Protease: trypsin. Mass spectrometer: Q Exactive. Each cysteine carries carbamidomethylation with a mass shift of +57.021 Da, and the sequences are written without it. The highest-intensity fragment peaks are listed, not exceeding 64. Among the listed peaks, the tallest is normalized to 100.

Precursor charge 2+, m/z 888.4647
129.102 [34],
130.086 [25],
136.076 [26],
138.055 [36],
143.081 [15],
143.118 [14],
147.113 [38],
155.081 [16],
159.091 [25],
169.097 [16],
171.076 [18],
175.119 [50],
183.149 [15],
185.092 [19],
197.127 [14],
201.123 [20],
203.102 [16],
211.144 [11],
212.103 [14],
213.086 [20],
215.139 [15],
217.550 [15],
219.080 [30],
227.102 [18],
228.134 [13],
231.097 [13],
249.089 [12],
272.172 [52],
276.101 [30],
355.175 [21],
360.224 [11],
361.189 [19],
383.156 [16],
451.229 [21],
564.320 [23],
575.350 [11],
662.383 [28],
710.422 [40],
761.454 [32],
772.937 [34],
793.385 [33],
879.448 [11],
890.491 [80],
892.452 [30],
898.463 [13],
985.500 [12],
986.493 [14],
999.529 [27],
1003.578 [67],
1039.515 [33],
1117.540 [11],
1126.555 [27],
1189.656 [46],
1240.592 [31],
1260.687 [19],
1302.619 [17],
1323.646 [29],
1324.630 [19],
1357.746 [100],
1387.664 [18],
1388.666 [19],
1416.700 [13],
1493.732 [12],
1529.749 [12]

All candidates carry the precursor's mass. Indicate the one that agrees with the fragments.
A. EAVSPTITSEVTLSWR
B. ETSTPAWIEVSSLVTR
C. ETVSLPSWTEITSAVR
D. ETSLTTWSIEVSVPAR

B.

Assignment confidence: near certain
Fragment assignments:
159.091 → imm. W
175.119 → y1
203.102 → a2
213.086 → b2-H2O
231.097 → b2
355.175 → PAW internal
575.350 → y5
662.383 → y6
761.454 → y7
879.448 → precursor-H2O^2
890.491 → y8
1003.578 → y9
1189.656 → y10
1260.687 → y11
1357.746 → y12